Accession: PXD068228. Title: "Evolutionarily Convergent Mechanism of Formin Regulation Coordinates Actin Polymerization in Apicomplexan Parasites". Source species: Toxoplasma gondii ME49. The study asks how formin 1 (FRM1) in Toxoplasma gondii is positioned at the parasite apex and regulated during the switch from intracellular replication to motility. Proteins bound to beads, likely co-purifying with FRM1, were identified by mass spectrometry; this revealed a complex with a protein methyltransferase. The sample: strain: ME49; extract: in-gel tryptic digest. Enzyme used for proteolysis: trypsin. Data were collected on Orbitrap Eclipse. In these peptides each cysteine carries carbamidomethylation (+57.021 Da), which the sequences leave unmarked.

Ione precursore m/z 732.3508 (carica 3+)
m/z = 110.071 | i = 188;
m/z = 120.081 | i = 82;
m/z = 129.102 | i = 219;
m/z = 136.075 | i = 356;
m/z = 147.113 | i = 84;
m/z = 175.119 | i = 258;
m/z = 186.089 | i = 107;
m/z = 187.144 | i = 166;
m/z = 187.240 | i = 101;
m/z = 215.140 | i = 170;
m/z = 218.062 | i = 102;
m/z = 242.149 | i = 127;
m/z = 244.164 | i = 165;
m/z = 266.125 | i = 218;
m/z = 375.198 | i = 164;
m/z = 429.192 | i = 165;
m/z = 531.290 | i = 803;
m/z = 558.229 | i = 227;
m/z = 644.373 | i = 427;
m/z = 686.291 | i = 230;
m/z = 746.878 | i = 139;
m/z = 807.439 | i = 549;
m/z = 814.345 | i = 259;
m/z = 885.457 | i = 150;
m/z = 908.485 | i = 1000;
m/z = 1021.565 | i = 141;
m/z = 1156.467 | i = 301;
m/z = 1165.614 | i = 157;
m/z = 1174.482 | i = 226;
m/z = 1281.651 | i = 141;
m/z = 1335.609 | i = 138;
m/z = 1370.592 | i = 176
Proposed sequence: HQYEQQTDGSLTYLGVAER (secure, 99%)
Modified residues: none
Mass error: +0.7 ppm
Explained intensity: 82%
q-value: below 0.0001
Species: Toxoplasma gondii
Neutral mass: 2194.031 Da
Residues the ladder does not order: H1-Q2, T7-D8, G9-S10, G15-V16, A17-E18
Assignments: 110.071 imm H, 136.075 imm Y, 175.119 y1, 187.144 int LT-CO, 215.140 int LT, 266.125 b2, 375.198 y3, 429.192 b3, 531.290 y5, 558.229 b4, 644.373 y6, 686.291 b5, 746.878 y14-NH3 2+, 807.439 y7, 814.345 b6, 908.485 y8, 1021.565 y9, 1156.467 b10-H2O, 1165.614 y11, 1174.482 b10, 1370.592 b12-H2O